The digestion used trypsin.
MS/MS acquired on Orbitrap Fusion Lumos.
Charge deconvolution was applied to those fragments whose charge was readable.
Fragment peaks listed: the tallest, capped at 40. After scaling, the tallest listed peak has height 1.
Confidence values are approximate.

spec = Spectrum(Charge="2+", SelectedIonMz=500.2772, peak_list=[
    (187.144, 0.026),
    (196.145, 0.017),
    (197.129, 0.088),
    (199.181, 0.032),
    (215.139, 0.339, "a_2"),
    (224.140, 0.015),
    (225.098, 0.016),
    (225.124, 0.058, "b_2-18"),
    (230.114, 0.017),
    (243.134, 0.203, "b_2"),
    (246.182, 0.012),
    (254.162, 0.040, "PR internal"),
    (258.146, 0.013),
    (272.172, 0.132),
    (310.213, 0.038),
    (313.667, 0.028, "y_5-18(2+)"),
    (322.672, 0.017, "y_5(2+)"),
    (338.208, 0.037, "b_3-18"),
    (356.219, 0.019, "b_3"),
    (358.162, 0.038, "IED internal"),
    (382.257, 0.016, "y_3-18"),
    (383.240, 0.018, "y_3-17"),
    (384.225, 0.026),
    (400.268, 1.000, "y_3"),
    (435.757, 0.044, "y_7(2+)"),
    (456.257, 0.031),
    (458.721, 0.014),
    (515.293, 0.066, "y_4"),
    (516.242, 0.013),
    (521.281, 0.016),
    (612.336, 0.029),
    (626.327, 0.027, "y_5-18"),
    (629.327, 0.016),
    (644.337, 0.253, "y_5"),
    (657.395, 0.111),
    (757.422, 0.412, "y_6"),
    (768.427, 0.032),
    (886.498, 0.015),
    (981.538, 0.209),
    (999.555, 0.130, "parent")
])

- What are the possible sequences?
  ELIEDPRK, probability 99%

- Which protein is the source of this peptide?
  Dihydrolipoyllysine-residue succinyltransferase component of 2-oxoglutarate dehydrogenase complex, mitochondrial (KGD2, P19262), residues 452 to 459.

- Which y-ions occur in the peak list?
  y3, y4, y5, y6 and y7.